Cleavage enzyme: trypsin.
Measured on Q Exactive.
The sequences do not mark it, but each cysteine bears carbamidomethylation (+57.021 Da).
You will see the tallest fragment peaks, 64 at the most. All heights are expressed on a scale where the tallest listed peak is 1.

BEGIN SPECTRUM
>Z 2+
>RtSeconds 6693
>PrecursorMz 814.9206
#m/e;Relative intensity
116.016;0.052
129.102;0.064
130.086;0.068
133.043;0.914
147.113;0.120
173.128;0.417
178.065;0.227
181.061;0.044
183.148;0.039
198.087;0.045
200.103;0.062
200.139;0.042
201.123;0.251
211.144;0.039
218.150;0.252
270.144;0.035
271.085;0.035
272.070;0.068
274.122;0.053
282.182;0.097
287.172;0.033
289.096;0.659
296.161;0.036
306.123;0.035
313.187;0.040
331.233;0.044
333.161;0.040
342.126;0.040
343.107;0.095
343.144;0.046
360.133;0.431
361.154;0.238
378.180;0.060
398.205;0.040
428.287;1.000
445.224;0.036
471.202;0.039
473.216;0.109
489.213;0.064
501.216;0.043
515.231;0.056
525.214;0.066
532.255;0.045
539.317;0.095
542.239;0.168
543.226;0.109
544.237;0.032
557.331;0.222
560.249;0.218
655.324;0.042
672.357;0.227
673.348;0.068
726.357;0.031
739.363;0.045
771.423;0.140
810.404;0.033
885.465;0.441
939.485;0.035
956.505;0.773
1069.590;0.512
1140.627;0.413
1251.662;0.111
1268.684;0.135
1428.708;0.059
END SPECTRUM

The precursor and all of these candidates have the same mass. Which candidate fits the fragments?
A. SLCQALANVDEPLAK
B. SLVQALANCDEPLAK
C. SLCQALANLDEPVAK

Option A: SLCQALANVDEPLAK. Matching b and y ions: 17 for A, 8 for B and 13 for C.

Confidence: confident, 99%
Explained peaks:
428.287  y4
133.043  imm. C(cam)
956.505  y9
289.096  CQ internal
1069.590  y10
885.465  y8
360.133  CQA internal
173.128  a2
1140.627  y11
218.150  y2
201.123  b2
361.154  b3
672.357  y6
557.331  y5
560.249  b5
542.239  b5-18
771.423  y7
1268.684  y12
147.113  y1
1251.662  y12-17
543.226  b5-17
473.216  LCQA internal
282.182  PLA internal
539.317  y5-18
130.086  y1-17
489.213  b4
129.102  y1-18
200.103  QA internal
1428.708  y13
274.122  LC internal
343.144  b3-18
532.255  a5
331.233  y3
655.324  b6-18
200.139  y2-18
342.126  DEP internal
333.161  a3
313.187  QAL internal
471.202  b4-18
211.144  PL internal
183.148  PL-28 internal
726.357  b7-18